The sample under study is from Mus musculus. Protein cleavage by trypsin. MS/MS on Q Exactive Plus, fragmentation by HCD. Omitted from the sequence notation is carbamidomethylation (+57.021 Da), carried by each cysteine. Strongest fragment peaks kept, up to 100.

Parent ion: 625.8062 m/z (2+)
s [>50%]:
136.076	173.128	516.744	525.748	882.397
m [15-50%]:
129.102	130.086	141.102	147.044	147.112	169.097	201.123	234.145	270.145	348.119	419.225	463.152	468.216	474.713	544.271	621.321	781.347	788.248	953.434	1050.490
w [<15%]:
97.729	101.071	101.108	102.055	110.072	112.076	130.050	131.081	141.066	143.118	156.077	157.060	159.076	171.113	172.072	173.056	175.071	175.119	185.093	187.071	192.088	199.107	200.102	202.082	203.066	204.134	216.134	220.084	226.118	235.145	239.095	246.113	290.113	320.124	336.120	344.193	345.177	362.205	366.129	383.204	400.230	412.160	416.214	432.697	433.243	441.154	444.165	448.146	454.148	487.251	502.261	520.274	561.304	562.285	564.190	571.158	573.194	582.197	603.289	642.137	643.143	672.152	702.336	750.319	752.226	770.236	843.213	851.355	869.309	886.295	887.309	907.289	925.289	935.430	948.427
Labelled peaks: 147.112 [y1] | 234.145 [y2] | 362.205 [y3] | 419.225 [y4] | 520.274 [y5] | 621.321 [y6] | 781.347 [y7] | 882.397 [y8] | 953.434 [y9] | 1050.490 [y10] | 525.748 [y10++] | 201.123 [b2] | 129.102 [y1-H2O] | 130.086 [y1-NH3] | 216.134 [y2-H2O] | 344.193 [y3-H2O] | 345.177 [y3-NH3] | 502.261 [y5-H2O] | 432.697 [y8-H2O++] | 935.430 [y9-H2O] | 468.216 [y9-H2O++] | 516.744 [y10-H2O++] | 173.128 [a2] | 131.081 [internal TG-CO] | 141.066 [internal TG-H2O] | 141.102 [internal PA-CO] | 159.076 [internal TG] | 169.097 [internal PA] | 270.145 [internal PAT] | 101.071 [imm(Q)] | 101.108 [imm(K)]
ID: SLPATCTTGQSK
Match confidence: 99%
Next best: none in contention
Modifications: only the fixed ones; Chemical formula: C50H87N15O20S; Calculated mass: 1249.5973 Da; Bond coverage: 10 of 11; Protein's organism: Mus musculus; Termini: one end was not made by the enzyme; Residues the ladder does not order: S1-L2